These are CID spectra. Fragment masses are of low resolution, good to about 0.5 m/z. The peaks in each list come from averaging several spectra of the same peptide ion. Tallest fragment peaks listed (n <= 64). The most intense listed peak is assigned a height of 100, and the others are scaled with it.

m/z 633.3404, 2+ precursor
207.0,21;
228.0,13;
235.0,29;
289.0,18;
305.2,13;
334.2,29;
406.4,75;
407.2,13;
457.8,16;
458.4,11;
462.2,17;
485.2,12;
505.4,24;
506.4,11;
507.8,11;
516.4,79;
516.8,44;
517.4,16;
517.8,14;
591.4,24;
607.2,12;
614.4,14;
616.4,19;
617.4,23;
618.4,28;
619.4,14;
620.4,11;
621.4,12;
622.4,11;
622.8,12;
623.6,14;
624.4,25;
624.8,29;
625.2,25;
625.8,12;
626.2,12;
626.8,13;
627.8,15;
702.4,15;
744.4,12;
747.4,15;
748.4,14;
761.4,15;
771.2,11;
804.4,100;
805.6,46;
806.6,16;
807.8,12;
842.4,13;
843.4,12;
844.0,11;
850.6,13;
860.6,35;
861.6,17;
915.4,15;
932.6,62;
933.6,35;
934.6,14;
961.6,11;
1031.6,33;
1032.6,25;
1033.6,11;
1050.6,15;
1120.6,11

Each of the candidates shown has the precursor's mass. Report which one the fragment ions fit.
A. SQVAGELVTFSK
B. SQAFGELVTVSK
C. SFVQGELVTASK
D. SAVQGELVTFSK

C

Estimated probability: 99%
Peak annotations: {"y8": 804.4, "y10²⁺": 516.4, "y4": 406.4, "y9": 932.6, "y8 isotope": 805.6, "b8": 860.6, "y9 isotope": 933.6, "y10": 1031.6, "b2": 235.0, "b3": 334.2, "y6": 618.4, "parent-H2O²⁺": 624.4, "y5": 505.4, "a2": 207.0, "b8 isotope": 861.6, "b4": 462.2, "y7": 747.4, "b7": 761.4, "y6 isotope": 619.4, "y4 isotope": 407.2, "y3": 305.2, "b8-H2O": 842.4, "b7-NH3": 744.4, "b9": 961.6, "y5 isotope": 506.4}